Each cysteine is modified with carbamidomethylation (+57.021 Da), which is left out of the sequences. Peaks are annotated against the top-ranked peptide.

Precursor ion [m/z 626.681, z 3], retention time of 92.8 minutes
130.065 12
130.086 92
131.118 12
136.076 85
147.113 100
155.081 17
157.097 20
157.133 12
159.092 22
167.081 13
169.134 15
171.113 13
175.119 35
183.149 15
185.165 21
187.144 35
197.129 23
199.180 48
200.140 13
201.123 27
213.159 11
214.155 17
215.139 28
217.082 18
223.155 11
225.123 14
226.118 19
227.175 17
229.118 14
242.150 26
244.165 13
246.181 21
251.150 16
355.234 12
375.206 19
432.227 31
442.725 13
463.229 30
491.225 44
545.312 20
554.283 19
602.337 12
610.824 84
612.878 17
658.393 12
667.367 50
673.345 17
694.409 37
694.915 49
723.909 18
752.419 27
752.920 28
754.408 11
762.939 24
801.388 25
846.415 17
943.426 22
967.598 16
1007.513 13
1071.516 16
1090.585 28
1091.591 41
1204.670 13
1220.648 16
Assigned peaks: {"147.113": "y1 +K", "375.206": "y3 +PM", "432.227": "y4 +G", "545.312": "y5 +L", "658.393": "y6 +I", "967.598": "y9 +PVI", "612.878": "y11 2+ +TR", "694.409": "y12 2+ +Y", "762.939": "y13 2+ +H", "491.225": "b4", "554.283": "b9 2+", "1220.648": "b10 +I", "610.824": "b10 2+", "667.367": "b11 2+ +I", "723.909": "b12 2+ +L", "752.419": "b13 2+ +G", "130.086": "y1-NH3", "463.229": "a4", "155.081": "int GP", "169.134": "int PV-CO", "171.113": "int LG", "185.165": "int VI-CO", "197.129": "int PV", "199.180": "int II-CO", "213.159": "int VI", "223.155": "int IH-CO", "227.175": "int II", "251.150": "int IH", "136.076": "imm. Y", "694.915": "y12 2+ 13C", "752.920": "b13 2+ 13C"}
Putative IDs:
1. [Gln->pyro-Glu]-QEIHYTRPVIILGPMK 99%
Molecular formula: C87H140N22O22S
Calculated monoisotopic mass: 1877.0233 Da

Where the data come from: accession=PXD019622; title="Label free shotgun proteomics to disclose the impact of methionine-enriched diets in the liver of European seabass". Origin (species): Dicentrarchus labrax. The sample: material: liver; time: 85 days of feeding. Protease used: trypsin. The spectra were recorded on Q Exactive.